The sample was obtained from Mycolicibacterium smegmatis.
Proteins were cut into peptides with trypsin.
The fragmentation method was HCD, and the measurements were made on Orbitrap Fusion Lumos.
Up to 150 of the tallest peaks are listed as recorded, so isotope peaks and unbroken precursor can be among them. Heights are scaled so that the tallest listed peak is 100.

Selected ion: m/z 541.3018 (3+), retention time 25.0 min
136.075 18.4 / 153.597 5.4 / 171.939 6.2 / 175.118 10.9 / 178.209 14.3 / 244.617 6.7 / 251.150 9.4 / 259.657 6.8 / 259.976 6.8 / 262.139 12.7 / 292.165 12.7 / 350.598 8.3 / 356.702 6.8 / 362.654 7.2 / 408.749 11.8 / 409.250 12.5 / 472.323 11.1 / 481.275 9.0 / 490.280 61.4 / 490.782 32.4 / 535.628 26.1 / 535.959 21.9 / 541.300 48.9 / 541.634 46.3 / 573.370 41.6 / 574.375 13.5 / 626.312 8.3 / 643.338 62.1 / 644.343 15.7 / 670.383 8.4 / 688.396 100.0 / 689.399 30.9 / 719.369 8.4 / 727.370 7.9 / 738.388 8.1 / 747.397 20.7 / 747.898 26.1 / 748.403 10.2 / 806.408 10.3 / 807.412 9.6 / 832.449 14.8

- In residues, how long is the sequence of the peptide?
  The peptide is 14 residues long.

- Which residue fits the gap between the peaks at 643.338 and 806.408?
  Measured gap 163.070 versus residue mass 163.063: a match to tyrosine (Y).

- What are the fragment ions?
  y6 at 688.40, b6 at 643.34, y8^2 at 490.28, p^3 at 541.30, p^3 13C at 541.63, y5 at 573.37, y8^2 13C at 490.78, y6 13C at 689.40, p-NH3^3 at 535.63, y13^2 13C at 747.90, p-NH3^3 13C at 535.96, y13^2 at 747.40, immonium Y at 136.08, b6 13C at 644.34, y5 13C at 574.38, internal-YK at 292.17, y7^2 13C at 409.25, y7^2 at 408.75, y4 at 472.32, y1 at 175.12, b7 at 806.41, y13^2 13C2 at 748.40, b7 13C at 807.41, y8-H2O^2 at 481.28, y6-H2O at 670.38, b6-NH3 at 626.31, y13-H2O^2 at 738.39

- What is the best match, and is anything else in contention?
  {"KGQTIDYKDTALLR": "confident"}